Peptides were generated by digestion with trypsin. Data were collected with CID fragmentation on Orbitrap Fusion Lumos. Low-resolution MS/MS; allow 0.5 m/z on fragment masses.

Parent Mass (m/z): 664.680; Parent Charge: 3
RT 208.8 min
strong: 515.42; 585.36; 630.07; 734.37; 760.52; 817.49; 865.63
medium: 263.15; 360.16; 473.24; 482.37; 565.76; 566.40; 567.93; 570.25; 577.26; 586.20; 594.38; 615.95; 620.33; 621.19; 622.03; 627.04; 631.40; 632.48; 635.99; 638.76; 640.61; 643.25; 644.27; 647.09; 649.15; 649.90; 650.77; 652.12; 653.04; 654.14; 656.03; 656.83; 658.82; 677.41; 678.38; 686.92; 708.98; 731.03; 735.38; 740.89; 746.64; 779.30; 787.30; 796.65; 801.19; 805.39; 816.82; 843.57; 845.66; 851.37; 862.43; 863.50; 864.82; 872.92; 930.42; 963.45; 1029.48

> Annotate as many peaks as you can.
y3 at 360.16; y4 at 473.24; y10++ at 482.37; b7++ at 515.42; b8++ at 565.76; b3 at 570.25; b9-H2O++ at 585.36; b9++ at 594.38; y5 at 620.33; b10++ at 630.07; y6 at 677.41; y6 M+1 at 678.38; b12++ at 686.92; y7 at 734.37; y7 M+1 at 735.38; b13++ at 760.52; y8 at 805.39; b14++ at 816.82; b15++ at 845.66; y9 at 862.43; y9 M+1 at 863.50; b6 at 930.42; y10 at 963.45; b7 at 1029.48

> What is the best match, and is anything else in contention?
  [TMT6plex]-PGWSC[Carbamidomethyl]LVTGAGGFLGQR, probability 99%

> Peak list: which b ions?
b3, b6, b7, b8, b9, b10, b12, b13, b14 and b15.

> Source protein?
3 beta-hydroxysteroid dehydrogenase/Delta 5-->4-isomerase type 4 (Hsd3b6, Q62878), residues 2 to 18; number of other genes with the same peptide: 2.